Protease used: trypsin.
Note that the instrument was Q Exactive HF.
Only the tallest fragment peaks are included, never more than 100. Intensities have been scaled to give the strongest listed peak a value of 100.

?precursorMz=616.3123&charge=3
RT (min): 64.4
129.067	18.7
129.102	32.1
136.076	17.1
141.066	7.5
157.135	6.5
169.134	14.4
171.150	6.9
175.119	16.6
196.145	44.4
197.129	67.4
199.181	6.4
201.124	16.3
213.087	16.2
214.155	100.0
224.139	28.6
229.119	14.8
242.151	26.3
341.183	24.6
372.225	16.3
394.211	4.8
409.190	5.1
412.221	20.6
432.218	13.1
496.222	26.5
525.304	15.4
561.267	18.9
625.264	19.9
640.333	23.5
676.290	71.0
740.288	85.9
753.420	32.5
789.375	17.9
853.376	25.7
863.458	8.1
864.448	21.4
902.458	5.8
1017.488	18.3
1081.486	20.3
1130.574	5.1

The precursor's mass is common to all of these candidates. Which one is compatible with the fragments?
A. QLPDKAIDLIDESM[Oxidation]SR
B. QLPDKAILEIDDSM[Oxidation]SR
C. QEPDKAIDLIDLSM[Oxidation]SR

The answer is A.

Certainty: 99%
Peak labels:
175.119,y1+
409.190,y3+
496.222,y4+
625.264,y5+
740.288,y6+
853.376,y7+
1081.486,y9+
242.151,b2+
561.267,y5-CH4SO+
676.290,y6-CH4SO+
789.375,y7-CH4SO+
902.458,y8-CH4SO+
1017.488,y9-CH4SO+
1130.574,y10-CH4SO+
224.139,b2-H2O+
863.458,b8-H2O+
864.448,b8-NH3+
214.155,a2+
201.124,int. ID-CO
213.087,int. PD
229.119,int. ID
341.183,int. PDK
412.221,int. PDKA
525.304,int. PDKAI
640.333,int. PDKAID